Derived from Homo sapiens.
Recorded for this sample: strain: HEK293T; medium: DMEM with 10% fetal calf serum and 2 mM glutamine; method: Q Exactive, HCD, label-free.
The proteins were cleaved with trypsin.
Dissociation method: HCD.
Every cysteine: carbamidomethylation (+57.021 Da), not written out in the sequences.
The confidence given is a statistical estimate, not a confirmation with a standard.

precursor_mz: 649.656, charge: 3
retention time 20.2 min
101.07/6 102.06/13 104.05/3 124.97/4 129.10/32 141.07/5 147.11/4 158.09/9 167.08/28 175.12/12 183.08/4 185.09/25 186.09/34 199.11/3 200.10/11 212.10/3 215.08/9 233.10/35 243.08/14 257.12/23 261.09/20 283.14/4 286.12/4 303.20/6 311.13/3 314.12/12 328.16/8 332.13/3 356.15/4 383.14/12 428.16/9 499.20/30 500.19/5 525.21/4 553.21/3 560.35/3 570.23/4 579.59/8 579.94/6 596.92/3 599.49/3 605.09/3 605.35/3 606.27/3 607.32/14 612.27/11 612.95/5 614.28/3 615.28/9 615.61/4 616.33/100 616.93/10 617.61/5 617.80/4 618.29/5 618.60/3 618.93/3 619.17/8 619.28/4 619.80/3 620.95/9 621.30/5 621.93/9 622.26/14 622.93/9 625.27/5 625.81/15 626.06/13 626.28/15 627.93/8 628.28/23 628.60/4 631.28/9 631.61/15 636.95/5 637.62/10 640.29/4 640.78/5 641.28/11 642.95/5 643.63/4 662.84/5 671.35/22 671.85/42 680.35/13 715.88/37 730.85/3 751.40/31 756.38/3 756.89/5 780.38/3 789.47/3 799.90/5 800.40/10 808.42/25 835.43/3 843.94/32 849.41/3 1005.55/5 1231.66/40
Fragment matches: 616.33: y11 2+; 671.85: y12-NH3 2+; 1231.66: y11; 715.88: y13 2+; 233.10: a2; 186.09: AN internal; 129.10: y1-H2O; 843.94: y16 2+; 751.40: y14 2+; 499.20: b5-H2O; 808.42: y15 2+; 257.12: ANA internal; 671.35: y12-H2O 2+; 261.09: b2; 243.08: b2-H2O; 607.32: y11-H2O 2+; 680.35: y12 2+; 102.06: a1; 314.12: b3-H2O; 200.10: AQ internal; 428.16: b4-H2O; 158.09: AN-CO internal; 328.16: ANAA internal; 101.07: immonium Q; 303.20: y3; 1005.55: y9; 799.90: y15-NH3 2+; 356.15: PEE internal; 147.11: y1; 570.23: b6-H2O; 560.35: y5; 789.47: y7; 104.05: immonium M; 835.43: y16-NH3 2+; 332.13: b3
Top hit: EMANAAQPEESTKKEGVK
Est. probability: 0.99
Molecular formula: C80H135N23O31S; Intensity explained: 58%; Cleavages seen: 11 of 17; From protein: Zinc finger CCCH domain-containing protein 8 (ZC3H8, Q8N5P1); Protein positions: 102-119; Neutral mass: 1945.946 Da